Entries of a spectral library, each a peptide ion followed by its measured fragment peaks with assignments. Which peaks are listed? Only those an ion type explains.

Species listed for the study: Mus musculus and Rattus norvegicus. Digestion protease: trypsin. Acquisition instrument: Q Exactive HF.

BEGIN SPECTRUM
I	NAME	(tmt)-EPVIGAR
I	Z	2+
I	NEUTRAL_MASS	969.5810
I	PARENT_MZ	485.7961
Product m/z          RelativeIntensity    annotation
==============================================================
112.086              63                   imm. R-NH3
158.092              170                  y1-NH3
175.118              274                  y1
229.128              47                   y2-NH3
230.169              1000                 tag ion
286.150              110                  y3-NH3
303.176              21                   y3
331.216              147                  a1
359.211              320                  b1
399.233              59                   y4-NH3
416.260              46                   y4
456.262              118                  b2
527.336              44                   a3
555.332              177                  b3
612.379              263                  y6
668.413              50                   b4
725.435              53                   b5
768.478              21                   a6
796.478              71                   b6
END SPECTRUM
Probability: 98%

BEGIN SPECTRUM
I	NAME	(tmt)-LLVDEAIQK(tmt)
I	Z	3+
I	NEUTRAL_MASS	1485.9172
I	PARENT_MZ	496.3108
Product m/z          RelativeIntensity    annotation
==============================================================
215.101              16                   VD internal
217.081              13                   DE-CO internal
230.169              774                  tag ion
242.148              28                   IQ internal
244.156              25                   y2-NH3^2
245.075              99                   DE internal
252.669              52                   y2^2
309.211              20                   y3^2
315.257              231                  a1
343.252              545                  b1
376.273              787                  y1
428.340              72                   a2
456.336              524                  b2
486.320              84                   y2-H2O
487.303              258                  y2-NH3
504.331              1000                 y2
527.409              22                   a3
555.403              215                  b3
617.413              150                  y3
670.430              757                  b4
688.453              17                   y4
771.475              124                  a5
799.471              638                  b5
842.513              58                   a6
870.507              576                  b6
END SPECTRUM
Probability: 99%